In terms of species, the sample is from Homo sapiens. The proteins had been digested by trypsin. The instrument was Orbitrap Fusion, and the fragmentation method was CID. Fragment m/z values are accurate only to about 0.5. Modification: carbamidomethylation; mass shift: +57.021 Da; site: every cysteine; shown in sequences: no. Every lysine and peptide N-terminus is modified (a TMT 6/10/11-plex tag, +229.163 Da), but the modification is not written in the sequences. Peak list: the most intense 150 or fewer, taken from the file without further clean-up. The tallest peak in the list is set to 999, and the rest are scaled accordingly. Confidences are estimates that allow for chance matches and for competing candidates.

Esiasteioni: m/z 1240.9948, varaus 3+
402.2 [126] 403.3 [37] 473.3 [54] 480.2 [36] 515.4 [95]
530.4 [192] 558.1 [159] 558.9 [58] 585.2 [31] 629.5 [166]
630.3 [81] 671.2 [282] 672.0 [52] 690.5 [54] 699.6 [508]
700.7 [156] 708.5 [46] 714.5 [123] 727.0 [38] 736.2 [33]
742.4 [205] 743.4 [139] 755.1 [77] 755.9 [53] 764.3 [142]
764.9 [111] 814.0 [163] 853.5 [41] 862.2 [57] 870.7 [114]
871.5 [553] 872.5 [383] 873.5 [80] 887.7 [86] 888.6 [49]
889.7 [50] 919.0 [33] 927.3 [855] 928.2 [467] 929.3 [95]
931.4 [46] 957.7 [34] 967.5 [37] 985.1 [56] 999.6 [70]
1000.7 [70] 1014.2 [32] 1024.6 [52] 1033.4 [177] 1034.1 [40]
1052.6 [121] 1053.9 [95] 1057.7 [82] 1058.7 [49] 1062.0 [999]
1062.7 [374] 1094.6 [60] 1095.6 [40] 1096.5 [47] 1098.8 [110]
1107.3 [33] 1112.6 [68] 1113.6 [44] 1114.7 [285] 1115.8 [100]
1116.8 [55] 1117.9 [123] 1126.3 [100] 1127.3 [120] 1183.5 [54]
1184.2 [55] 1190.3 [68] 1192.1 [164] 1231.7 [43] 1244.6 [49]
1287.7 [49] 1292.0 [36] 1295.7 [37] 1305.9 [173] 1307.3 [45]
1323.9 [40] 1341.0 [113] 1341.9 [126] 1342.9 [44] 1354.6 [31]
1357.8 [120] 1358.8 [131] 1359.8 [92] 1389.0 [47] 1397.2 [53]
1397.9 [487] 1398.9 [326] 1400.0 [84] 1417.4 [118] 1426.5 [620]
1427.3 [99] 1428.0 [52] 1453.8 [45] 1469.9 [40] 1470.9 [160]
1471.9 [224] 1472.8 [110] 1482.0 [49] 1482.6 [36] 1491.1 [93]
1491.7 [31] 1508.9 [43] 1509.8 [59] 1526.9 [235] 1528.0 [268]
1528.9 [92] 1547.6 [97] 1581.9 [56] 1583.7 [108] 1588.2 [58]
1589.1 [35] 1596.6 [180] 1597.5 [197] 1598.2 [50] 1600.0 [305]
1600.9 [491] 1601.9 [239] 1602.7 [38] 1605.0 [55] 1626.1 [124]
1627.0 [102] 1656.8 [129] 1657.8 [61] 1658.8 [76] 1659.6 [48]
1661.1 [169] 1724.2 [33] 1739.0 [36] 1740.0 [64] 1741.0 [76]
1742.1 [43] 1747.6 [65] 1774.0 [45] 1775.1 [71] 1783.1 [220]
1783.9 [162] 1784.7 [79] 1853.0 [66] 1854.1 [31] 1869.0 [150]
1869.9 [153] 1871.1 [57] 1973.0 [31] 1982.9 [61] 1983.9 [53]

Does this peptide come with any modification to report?
No, nothing to report.

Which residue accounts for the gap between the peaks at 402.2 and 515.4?
For a gap of 113.2, the match is leucine or isoleucine (L/I), with residue mass 113.1.

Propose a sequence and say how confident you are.
1. GDINIEGPSMNIEGPDLNVEGPEGGLKGPK (99%)

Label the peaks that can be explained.
402.2 -> b2 | 403.3 -> b2 M+1 | 473.3 -> y2 | 515.4 -> b3 | 530.4 -> y3 | 558.1 -> y7^2 | 629.5 -> b4 | 630.3 -> b4 M+1 | 671.2 -> y9^2 | 699.6 -> y10^2 | 714.5 -> a5 | 742.4 -> b5 | 764.3 -> y11^2 | 853.5 -> b6-H2O | 871.5 -> b6 | 872.5 -> b6 M+1 | 887.7 -> y4 | 888.6 -> y4 M+1 | 927.3 -> y14^2 | 1000.7 -> y5 | 1033.4 -> y16^2 | 1052.6 -> y17-H2O^2 | 1057.7 -> y6 | 1058.7 -> y6 M+1 | 1062.0 -> y17^2 | 1094.6 -> b9-H2O | 1112.6 -> b9 | 1113.6 -> b9 M+1 | 1114.7 -> y7 | 1115.8 -> y7 M+1 | 1126.3 -> y18^2 | 1357.8 -> b11 | 1397.2 -> y23^2 | 1397.9 -> y10 | 1398.9 -> y10 M+1 | 1453.8 -> b12-NH3 | 1470.9 -> b12 | 1526.9 -> y11 | 1528.0 -> y11 M+1 | 1581.9 -> b13-H2O | 1596.6 -> b27^2 | 1600.0 -> b13 | 1626.1 -> y12 | 1627.0 -> y12 M+1 | 1656.8 -> b14 | 1657.8 -> b14 M+1 | 1740.0 -> y13 | 1741.0 -> y13 M+1 | 1869.0 -> b16 | 1869.9 -> b16 M+1

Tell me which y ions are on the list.
y2, y3, y4, y5, y6, y7, y9, y10, y11, y12, y13, y14, y16, y17, y18 and y23.

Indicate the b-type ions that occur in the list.
b2, b3, b4, b5, b6, b9, b11, b12, b13, b14, b16 and b27.